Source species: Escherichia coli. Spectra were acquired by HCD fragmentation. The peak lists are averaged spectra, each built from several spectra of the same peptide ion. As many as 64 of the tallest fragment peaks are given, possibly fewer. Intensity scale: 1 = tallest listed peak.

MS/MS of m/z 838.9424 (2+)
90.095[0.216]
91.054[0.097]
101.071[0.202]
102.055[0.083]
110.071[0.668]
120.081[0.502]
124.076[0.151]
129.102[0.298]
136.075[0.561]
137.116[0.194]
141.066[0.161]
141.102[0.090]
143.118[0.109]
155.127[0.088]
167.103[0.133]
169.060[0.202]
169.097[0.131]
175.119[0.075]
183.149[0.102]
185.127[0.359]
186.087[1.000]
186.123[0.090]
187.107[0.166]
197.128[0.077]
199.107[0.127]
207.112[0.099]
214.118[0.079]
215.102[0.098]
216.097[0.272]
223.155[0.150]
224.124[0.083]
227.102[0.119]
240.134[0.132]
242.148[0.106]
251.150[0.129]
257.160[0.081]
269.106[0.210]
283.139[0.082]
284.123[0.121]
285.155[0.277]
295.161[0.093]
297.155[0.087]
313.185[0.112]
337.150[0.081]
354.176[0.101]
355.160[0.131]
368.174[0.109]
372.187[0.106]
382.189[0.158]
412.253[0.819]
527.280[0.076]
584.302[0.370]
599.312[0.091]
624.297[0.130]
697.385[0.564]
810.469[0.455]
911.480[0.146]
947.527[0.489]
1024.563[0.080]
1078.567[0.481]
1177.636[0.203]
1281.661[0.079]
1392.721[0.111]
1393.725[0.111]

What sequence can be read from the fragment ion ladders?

The precursor, m/z 838.9424 with charge state 2+, has neutral mass 1675.870 Da.

Reading the y ions from the C-terminus, with water plus a proton (19.018) as the start:
y1 185.127: +166.109 = R(+10.01)
y2 242.148: +57.021 = G
y3 313.185: +71.037 = A
y4 412.253: +99.068 = V
y5 527.280: +115.027 = D
y6 584.302: +57.022 = G
y7 697.385: +113.083 = L/I
y8 810.469: +113.084 = L/I
y9 947.527: +137.058 = H
y10 1078.567: +131.040 = M
y11 1177.636: +99.069 = V
y13 1392.721: +215.085 = a gap that may be N + T, or Q + S (this step gives no order)
Final y -> MH+: 284.16 = a gap that may be Q + R (this step gives no order)

Start at 1.007 (a proton) and follow the b series from the N-terminus:
b2 186.087: +185.080 = a gap that may be A + N, or G + Q (this step gives no order)
b3 285.155: +99.068 = V
b4 372.187: +87.032 = S
b6 599.312: +227.125 = a gap that may be A + R, or L/I + N, or Q + V (this step gives no order)

From b 372.187, y 1177.636 and the neutral mass: 128.06 = Q

Sequence with mass gaps: [185.080]VSQVMHLLGDVAGR(+10). L is written for L/I.

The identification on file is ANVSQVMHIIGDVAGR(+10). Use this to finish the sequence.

AN weighs 185.080, for the gap of 185.080.
Whole peptide: calculated 1675.870 Da, measured 1675.870.

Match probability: 0.99
Peak assignments: imm Q (101.071), imm H (110.071), b2-NH3 (169.060), internal-VS-H2O (169.097), y1 (185.127), b2 (186.087), internal-NV-CO (186.123), internal-VS (187.107), internal-NV (214.118), internal-DV (215.102), internal-SQ (216.097), internal-HI-CO (223.155), y2 (242.148), internal-HI (251.150), a3 (257.160), internal-MH (269.106), b3 (285.155), y3 (313.185), b4-H2O (354.176), b4-NH3 (355.160), internal-VMH (368.174), b4 (372.187), internal-MHI (382.189), y4 (412.253), y5 (527.280), y6 (584.302), b6 (599.312), y7 (697.385), y8 (810.469), y9 (947.527), y10 (1078.567), y11 (1177.636), y13 (1392.721), y13 M+1 (1393.725)